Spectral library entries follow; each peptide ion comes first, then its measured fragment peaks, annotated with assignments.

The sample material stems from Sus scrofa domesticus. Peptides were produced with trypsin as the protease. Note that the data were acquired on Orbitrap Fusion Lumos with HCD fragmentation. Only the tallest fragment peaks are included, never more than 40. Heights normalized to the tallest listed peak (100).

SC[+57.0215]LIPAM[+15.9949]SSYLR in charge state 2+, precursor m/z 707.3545
mz:120.082 ab:2,
mz:129.103 ab:2,
mz:147.114 ab:1,
mz:175.120 ab:2 <y1>,
mz:199.182 ab:3,
mz:213.034 ab:2,
mz:220.077 ab:2 <a2>,
mz:228.136 ab:3,
mz:248.072 ab:40 <b2>,
mz:270.147 ab:37,
mz:315.205 ab:2,
mz:316.135 ab:1 <internal PAM[+15.9949]>,
mz:343.164 ab:6,
mz:361.157 ab:59 <b3>,
mz:438.735 ab:1 <y8-CH4SO++>,
mz:446.246 ab:4 <a4>,
mz:470.735 ab:10 <y8++>,
mz:474.242 ab:4 <b4>,
mz:474.273 ab:1,
mz:527.278 ab:2 <y9++>,
mz:587.356 ab:2,
mz:625.335 ab:3 <y5>,
mz:658.394 ab:2,
mz:772.371 ab:2 <y6>,
mz:773.426 ab:3,
mz:830.443 ab:3,
mz:843.410 ab:3 <y7>,
mz:849.446 ab:2,
mz:876.464 ab:66 <y8-CH4SO>,
mz:913.542 ab:2,
mz:922.454 ab:1 <y8-H2O>,
mz:923.442 ab:2 <y8-NH3>,
mz:940.463 ab:100 <y8>,
mz:959.486 ab:7,
mz:989.549 ab:6 <y9-CH4SO>,
mz:1053.547 ab:9 <y9>,
mz:1072.574 ab:3,
mz:1102.635 ab:4 <y10-CH4SO>,
mz:1166.631 ab:6 <y10>,
mz:1187.599 ab:5
Confidence: very strong, 99%

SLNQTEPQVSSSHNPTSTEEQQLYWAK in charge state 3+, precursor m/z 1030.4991
mz:132.078 ab:16,
mz:147.114 ab:9 <y1>,
mz:173.130 ab:54 <a2>,
mz:201.125 ab:29 <b2>,
mz:218.152 ab:18 <y2>,
mz:226.084 ab:19,
mz:226.120 ab:24 <internal PQ>,
mz:243.111 ab:50 <internal NQ>,
mz:309.122 ab:9,
mz:315.168 ab:15 <b3>,
mz:325.189 ab:17 <internal PQV>,
mz:326.148 ab:15 <internal NQT-H2O>,
mz:332.195 ab:13,
mz:344.159 ab:9 <internal NQT>,
mz:404.232 ab:34 <y3>,
mz:443.228 ab:11 <b4>,
mz:513.209 ab:14,
mz:544.276 ab:10 <b5>,
mz:567.297 ab:33 <y4>,
mz:638.281 ab:9,
mz:655.310 ab:14 <b6-H2O>,
mz:680.382 ab:15 <y5>,
mz:723.352 ab:12,
mz:837.391 ab:43,
mz:869.391 ab:10,
mz:1046.991 ab:20 <y18++>,
mz:1065.548 ab:11 <y8>,
mz:1096.523 ab:11 <y19++>,
mz:1177.551 ab:8 <y9-NH3>,
mz:1194.587 ab:12 <y9>,
mz:1200.574 ab:21 <y21-NH3++>,
mz:1209.081 ab:100 <y21++>,
mz:1264.594 ab:15 <y22-H2O++>,
mz:1273.605 ab:15 <y22++>,
mz:1295.635 ab:12 <y10>,
mz:1324.127 ab:23 <y23++>,
mz:1382.671 ab:16 <y11>,
mz:1580.771 ab:60 <y13>,
mz:1694.817 ab:15 <y14>,
mz:1695.816 ab:19 <y14 M+1>
Confidence: very strong, 99%

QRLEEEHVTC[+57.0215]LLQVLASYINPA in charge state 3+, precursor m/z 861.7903
mz:136.077 ab:18 <Y immonium>,
mz:187.109 ab:100 <y2>,
mz:228.136 ab:5 <internal QV>,
mz:242.152 ab:4 <internal LQ>,
mz:267.099 ab:6,
mz:270.147 ab:13,
mz:284.126 ab:9 <y3-NH3>,
mz:301.153 ab:18 <y3>,
mz:556.264 ab:5,
mz:579.303 ab:8,
mz:641.800 ab:8 <b10++>,
mz:676.833 ab:6,
mz:677.334 ab:6,
mz:698.343 ab:17 <b11++>,
mz:754.885 ab:19 <b12++>,
mz:763.396 ab:4,
mz:785.386 ab:4 <b6>,
mz:804.917 ab:5,
mz:809.911 ab:5 <b13-H2O++>,
mz:810.403 ab:8 <b13-NH3++>,
mz:818.915 ab:60 <b13++>,
mz:859.939 ab:10 <b14-NH3++>,
mz:868.450 ab:55 <b14++>,
mz:922.441 ab:5 <b7>,
mz:924.992 ab:21 <b15++>,
mz:948.498 ab:7,
mz:960.511 ab:16 <b16++>,
mz:961.012 ab:21 <b16++ M+1>,
mz:986.512 ab:5,
mz:995.022 ab:29 <b17-H2O++>,
mz:1004.028 ab:10 <b17++>,
mz:1019.535 ab:6,
mz:1021.513 ab:10 <b8>,
mz:1076.553 ab:10 <b18-H2O++>,
mz:1111.520 ab:8,
mz:1142.601 ab:7,
mz:1190.612 ab:6 <b20-NH3++>,
mz:1199.122 ab:8 <b20++>,
mz:1224.602 ab:5,
mz:1508.766 ab:7 <b12>
Confidence: very strong, 99%

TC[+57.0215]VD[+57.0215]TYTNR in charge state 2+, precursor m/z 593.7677
mz:119.083 ab:31,
mz:145.098 ab:4,
mz:171.078 ab:4,
mz:175.120 ab:4 <y1>,
mz:184.133 ab:2,
mz:199.005 ab:6,
mz:218.061 ab:2,
mz:227.050 ab:11,
mz:232.113 ab:9 <internal C[+57.0215]V-CO>,
mz:234.092 ab:14 <a2>,
mz:260.108 ab:4 <internal C[+57.0215]V>,
mz:262.088 ab:56 <b2>,
mz:270.147 ab:17,
mz:272.126 ab:3 <internal VD[+57.0215]>,
mz:289.164 ab:3 <y2>,
mz:355.072 ab:2,
mz:361.157 ab:7 <b3>,
mz:390.212 ab:9 <y3>,
mz:432.158 ab:2 <internal C[+57.0215]VD[+57.0215]>,
mz:446.251 ab:2,
mz:469.672 ab:3,
mz:512.696 ab:2,
mz:533.207 ab:3 <b4>,
mz:543.242 ab:4 <y8++>,
mz:553.277 ab:14 <y4>,
mz:584.761 ab:2 <p-H2O++>,
mz:609.314 ab:3,
mz:654.325 ab:29 <y5>,
mz:710.363 ab:5,
mz:751.343 ab:2,
mz:808.364 ab:5 <y6-H2O>,
mz:809.353 ab:4 <y6-NH3>,
mz:825.391 ab:10,
mz:826.375 ab:95 <y6>,
mz:884.417 ab:8,
mz:907.434 ab:4 <y7-H2O>,
mz:908.423 ab:3 <y7-NH3>,
mz:924.460 ab:9,
mz:925.445 ab:100 <y7>,
mz:1085.477 ab:5 <y8>
Confidence: strong, 90%